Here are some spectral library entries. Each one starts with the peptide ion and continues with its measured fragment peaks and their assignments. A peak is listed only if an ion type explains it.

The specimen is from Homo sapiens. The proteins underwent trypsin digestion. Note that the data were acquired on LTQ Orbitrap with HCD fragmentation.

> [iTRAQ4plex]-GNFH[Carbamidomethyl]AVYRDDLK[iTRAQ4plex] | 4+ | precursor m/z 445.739
291.215 / 999 = y1
404.299 / 969 = y2
459.553 / 415 = b10^3
329.164 / 411 = b4^2
145.108 / 290 = cleaved tag
421.210 / 230 = b9^3
120.081 / 197 = immonium F
441.989 / 188 = prec-17^4 13C2
414.217 / 176 = b6^2
442.241 / 136 = prec-17^4 13C3
136.076 / 121 = immonium Y
364.683 / 99 = b5^2
435.246 / 95 = a3
441.737 / 91 = prec-17^4 13C
526.797 / 79 = y7^2
689.329 / 77 = b10^2 13C
562.317 / 69 = y8^2
441.484 / 69 = prec-17^4
382.869 / 68 = b8^3
477.261 / 63 = y6^2
622.799 / 62 = b9-17^2
519.325 / 53 = y3
463.242 / 53 = b3
688.826 / 51 = b10^2
439.903 / 47 = y9^3
495.750 / 47 = b7^2
202.131 / 45 = b1
P(correct): 0.90

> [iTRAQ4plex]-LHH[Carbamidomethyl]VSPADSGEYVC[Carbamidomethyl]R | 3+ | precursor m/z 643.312
110.071 / 999 = immonium H
295.171 / 991 = b3^2
395.253 / 600 = b2
597.281 / 573 = y4
145.108 / 486 = cleaved tag
175.119 / 385 = y1
388.220 / 346 = b5^2
434.217 / 288 = y3
436.747 / 283 = b6^2
783.343 / 270 = y6
379.215 / 260 = b5-18^2
688.406 / 250 = b4
136.075 / 245 = immonium Y
367.259 / 232 = a2
870.385 / 205 = y7
726.329 / 187 = y5
335.150 / 187 = y2
258.195 / 143 = b1
158.092 / 142 = y1-17
589.341 / 140 = b3
371.157 / 140 = SPAD internal
757.423 / 136 = b5-18
112.087 / 117 = immonium R-17
561.343 / 111 = a3
284.125 / 100 = PAD internal
230.200 / 98 = a1
463.263 / 95 = b7-18^2
P(correct): 0.90